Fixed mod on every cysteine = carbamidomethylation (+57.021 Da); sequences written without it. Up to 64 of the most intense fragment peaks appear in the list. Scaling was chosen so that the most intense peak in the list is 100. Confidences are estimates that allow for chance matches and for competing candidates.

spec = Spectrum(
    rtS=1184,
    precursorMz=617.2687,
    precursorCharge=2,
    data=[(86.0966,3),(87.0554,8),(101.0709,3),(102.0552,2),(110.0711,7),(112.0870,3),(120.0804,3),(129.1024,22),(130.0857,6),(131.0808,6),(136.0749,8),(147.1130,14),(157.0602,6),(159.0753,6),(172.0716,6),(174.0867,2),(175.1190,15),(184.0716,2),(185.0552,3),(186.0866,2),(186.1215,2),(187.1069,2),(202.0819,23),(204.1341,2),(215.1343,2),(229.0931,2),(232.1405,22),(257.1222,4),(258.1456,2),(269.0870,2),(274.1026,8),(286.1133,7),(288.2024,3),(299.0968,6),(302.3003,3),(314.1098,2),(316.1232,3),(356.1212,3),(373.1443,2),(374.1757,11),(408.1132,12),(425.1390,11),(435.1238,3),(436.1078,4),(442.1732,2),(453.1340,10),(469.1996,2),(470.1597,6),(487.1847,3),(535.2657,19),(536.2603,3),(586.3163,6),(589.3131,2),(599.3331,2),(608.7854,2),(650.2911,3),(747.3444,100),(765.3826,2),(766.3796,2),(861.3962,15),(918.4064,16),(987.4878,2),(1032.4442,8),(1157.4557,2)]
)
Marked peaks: 747.3444 [y6]; 202.0819 [b2]; 535.2657 [y4]; 918.4064 [y8]; 175.1190 [y1]; 861.3962 [y7]; 374.1757 [y6 2+]; 87.0554 [immonium N]; 1032.4442 [y9]; 286.1133 [int. NNG]; 172.0716 [int. NG]; 299.0968 [b3-NH3]; 470.1597 [b5-NH3]; 487.1847 [b5]; 86.0966 [immonium L/I]; 185.0552 [b2-NH3]; 288.2024 [y2]; 356.1212 [b4-NH3]; 112.0870 [immonium R-NH3]; 316.1232 [b3]; 650.2911 [y5]; 174.0867 [a2]; 373.1443 [b4]; 229.0931 [int. NN]; 184.0716 [b2-H2O]
Candidate peptides: {"SNNGNPDSCLR": "99%"}
Modified residues: only the fixed ones
Error: +2.0 ppm
Bond coverage: 8 of 10
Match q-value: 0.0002
Order taken from the database: S1-N2, S8-C9

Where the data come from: Protein digestion was performed with trypsin.